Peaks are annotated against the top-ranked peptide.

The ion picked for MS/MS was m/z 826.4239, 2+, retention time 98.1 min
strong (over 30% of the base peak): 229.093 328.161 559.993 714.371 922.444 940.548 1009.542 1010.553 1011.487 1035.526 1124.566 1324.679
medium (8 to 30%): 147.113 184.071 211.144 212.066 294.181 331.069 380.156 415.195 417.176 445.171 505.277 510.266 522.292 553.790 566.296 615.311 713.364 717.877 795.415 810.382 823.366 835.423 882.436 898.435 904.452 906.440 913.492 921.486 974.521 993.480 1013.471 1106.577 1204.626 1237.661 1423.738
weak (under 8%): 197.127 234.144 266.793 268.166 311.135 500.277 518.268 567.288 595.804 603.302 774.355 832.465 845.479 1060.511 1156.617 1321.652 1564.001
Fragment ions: 147.113 = y1, 212.066 = b2-NH3, 229.093 = b2, 294.181 = y2, 311.135 = b3-NH3, 328.161 = b3, 415.195 = b4, 510.266 = b5-H2O, 522.292 = y4, 795.415 = y6, 882.436 = y7, 993.480 = y8-H2O, 1011.487 = y8, 1124.566 = y9, 1237.661 = y10, 1324.679 = y11, 1423.738 = y12
Shortlist: {"NNVSLLQ[Deamidated]SC[Carbamidomethyl]IDLFK": "99%"}
Modified residues: deamidation on Q7 and carbamidomethylation on C9
Molecular formula: C72H118N18O24S
Precursor error: +2.7 ppm
Share of listed intensity explained: 41%
Bonds covered: 10 of 13
Protein match: Sorting nexin-5 (SNX5, Q9Y5X3)
Protein's organism: Homo sapiens
Observed mass: 1650.833 Da
Residues whose order the peaks leave open: C9-I10, D11-L12

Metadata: The sample material stems from Homo sapiens. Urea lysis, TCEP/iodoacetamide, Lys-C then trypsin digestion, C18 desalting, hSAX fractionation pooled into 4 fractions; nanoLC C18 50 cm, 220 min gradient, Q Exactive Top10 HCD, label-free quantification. Sample details: strain: NB4; material: cells; medium: RPMI-1640; method: label-free nanoLC-MS/MS, Q Exactive, Top10 HCD. Cleaved with trypsin. Precursor fragmentation: HCD.